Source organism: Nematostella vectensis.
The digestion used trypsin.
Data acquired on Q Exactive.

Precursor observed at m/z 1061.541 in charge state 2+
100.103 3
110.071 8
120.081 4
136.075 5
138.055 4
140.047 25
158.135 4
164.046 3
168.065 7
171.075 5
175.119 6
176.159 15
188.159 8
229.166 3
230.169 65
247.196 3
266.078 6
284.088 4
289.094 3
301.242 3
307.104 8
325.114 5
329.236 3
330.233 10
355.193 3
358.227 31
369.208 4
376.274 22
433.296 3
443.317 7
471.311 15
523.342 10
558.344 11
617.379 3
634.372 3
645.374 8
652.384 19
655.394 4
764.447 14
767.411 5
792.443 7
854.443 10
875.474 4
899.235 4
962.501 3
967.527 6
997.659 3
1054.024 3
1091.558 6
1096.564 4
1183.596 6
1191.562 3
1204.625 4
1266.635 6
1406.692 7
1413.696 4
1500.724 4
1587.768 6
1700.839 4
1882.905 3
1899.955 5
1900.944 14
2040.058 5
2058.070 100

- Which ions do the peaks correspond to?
  376.274: y1 +K[+229.1629]
523.342: y2 +F
652.384: y3 +E
767.411: y4 +D
854.443: y5 +S
967.527: y6 +I
1096.564: y7 +E
1183.596: y8 +S
358.227: b1 +[+229.1629]-Q
471.311: b2 +I
558.344: b3 +S
645.374: b4 +S
792.443: b5 +F
634.372: y3-H2O
1266.635: y9-CH4SO
1413.696: y10-CH4SO
1587.768: y12-CH4SO
875.474: b6-CH4SO
1091.558: b8-CH4SO
1406.692: b11-CH4SO
330.233: a1
443.317: a2
617.379: a4
764.447: a5
120.081: imm F
230.169: cleaved tag

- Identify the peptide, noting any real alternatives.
  [+229.1629]-QISSFM[+15.9949]SEISDEFK[+229.1629], 99%

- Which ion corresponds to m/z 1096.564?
  m/z 1096.564 is y7: the last 7 residues (EISDEFK), charge 1+.

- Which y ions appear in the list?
  y1, y2, y3, y4, y5, y6, y7 and y8.